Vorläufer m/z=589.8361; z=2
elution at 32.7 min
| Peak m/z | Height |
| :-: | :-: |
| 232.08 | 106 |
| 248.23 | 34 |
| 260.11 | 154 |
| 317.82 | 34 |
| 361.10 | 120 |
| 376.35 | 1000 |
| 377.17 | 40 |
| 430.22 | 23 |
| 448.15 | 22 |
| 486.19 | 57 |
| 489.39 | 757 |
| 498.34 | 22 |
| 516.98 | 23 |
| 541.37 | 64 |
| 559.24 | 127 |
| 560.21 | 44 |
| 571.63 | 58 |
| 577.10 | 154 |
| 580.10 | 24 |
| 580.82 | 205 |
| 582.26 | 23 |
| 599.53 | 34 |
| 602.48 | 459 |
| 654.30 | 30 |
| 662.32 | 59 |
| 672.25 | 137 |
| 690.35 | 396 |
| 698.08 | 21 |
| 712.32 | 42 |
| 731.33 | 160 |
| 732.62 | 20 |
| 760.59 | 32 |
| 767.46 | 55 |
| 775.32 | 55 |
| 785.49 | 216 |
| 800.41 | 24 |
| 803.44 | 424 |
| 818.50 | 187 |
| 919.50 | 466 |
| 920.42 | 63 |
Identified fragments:
y1: 376.35
y2: 489.39
y3: 602.48
y4: 731.33
y5: 818.50
y6: 919.50
b2: 260.11
b3: 361.10
b4: 448.15
b5: 577.10
b6: 690.35
b7: 803.44
b4-H2O: 430.22
b5-H2O: 559.24
b6-H2O: 672.25
b7-H2O: 785.49
a2: 232.08
a6: 662.32
precursor-H2O++: 580.82
y1 isotope: 377.17
y6 isotope: 920.42
Rank 1: C(cam)VTSELLK(tmt), 99%
Elemental formula: C48[13C]4H92N11[15N]O16S; Theoretical neutral mass: 1177.6580 Da; Explained intensity: 88%; Bond coverage: 6 of 7; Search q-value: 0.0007; Observed mass: 1177.658 Da; Residues the ladder does not order: C1-V2

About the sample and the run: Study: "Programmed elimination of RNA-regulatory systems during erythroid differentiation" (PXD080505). The study's record names Homo sapiens and Mus musculus. Digest: trypsin. Fragmentation by CID. The fragment scans are low resolution (about ±0.5 m/z).